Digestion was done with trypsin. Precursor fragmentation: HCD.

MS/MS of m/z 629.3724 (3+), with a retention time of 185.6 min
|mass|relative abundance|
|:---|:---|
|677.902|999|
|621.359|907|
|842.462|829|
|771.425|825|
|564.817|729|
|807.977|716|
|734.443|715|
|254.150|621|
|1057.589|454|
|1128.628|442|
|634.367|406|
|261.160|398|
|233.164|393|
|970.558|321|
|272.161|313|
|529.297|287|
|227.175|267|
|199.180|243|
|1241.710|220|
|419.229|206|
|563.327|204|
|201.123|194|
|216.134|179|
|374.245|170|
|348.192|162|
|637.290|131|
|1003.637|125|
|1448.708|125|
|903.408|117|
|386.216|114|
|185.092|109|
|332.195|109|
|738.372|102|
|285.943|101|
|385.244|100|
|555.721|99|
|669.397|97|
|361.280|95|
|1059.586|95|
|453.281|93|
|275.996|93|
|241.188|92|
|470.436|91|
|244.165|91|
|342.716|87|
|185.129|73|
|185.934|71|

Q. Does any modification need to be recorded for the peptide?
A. Nope.

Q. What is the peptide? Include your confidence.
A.
1. ASIFLLLASKAHAFLQR (confidence 99%)

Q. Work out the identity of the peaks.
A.
LA internal 185.129
LL-CO internal 199.180
SI internal 201.123
SK internal 216.134
LL internal 227.175
IF-CO internal 233.164
a3 244.165
b3-H2O 254.150
IF internal 261.160
b3 272.161
AFL internal 332.195
SIF internal 348.192
IFL internal 374.245
LLAS internal 385.244
y6²⁺ 386.216
b4 419.229
y9²⁺ 529.297
y4 563.327
y10²⁺ 564.817
y11²⁺ 621.359
y5 634.367
y12²⁺ 677.902
y13²⁺ 734.443
y6 771.425
y14²⁺ 807.977
y7 842.462
y8 970.558
y9 1057.589
y10 1128.628
y11 1241.710

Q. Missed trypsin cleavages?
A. 1, after K10.

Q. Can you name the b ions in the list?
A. b3 and b4.